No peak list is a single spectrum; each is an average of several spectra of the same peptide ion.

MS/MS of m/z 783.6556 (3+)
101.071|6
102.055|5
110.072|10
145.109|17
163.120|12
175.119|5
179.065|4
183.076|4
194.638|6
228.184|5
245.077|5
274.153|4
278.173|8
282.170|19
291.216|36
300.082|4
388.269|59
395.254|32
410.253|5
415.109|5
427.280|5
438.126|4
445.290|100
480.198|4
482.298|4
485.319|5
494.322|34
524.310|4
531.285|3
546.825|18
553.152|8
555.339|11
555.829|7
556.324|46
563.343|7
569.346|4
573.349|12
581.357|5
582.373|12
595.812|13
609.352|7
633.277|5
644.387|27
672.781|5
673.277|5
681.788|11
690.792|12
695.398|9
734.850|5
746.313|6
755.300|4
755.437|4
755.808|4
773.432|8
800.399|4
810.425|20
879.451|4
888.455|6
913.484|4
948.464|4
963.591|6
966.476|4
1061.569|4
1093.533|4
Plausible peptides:
- [+144.1021]-HIVSNDS[+79.9663]SDS[+79.9663]DDEAQGPK[+144.1021] - 40%
- [+144.1021]-HIVSNDSS[+79.9663]DS[+79.9663]DDEAQGPK[+144.1021] - 40%
- [+144.1021]-HIVSNDS[+79.9663]S[+79.9663]DSDDEAQGPK[+144.1021] - 20%
From protein: Cytosolic phospholipase A2 (Pla2g4a, P47713)
Residues: 428-445
Ion assignments, taking the likeliest candidate: 291.22 y1 +K[+144.1021], 388.27 y2 +P, 194.64 y2^2, 445.29 y3 +G, 573.35 y4 +Q, 644.39 y5 +A, 773.43 y6 +E, 888.46 y7 +D, 282.17 b1 +[+144.1021]-H, 395.25 b2 +I, 494.32 b3 +V, 581.36 b4 +S, 695.40 b5 +N, 810.43 b6 +D, 427.28 y3-H2O, 555.34 y4-H2O, 556.32 y4-NH3, 563.34 b4-H2O, 879.45 b7-H3PO4, 966.48 b8-H3PO4, 245.08 internal DE, 101.07 immonium Q, 102.06 immonium E, 110.07 immonium H, 145.11 tag ion

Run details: Sample source (organism): Mus musculus. Fragmented using HCD.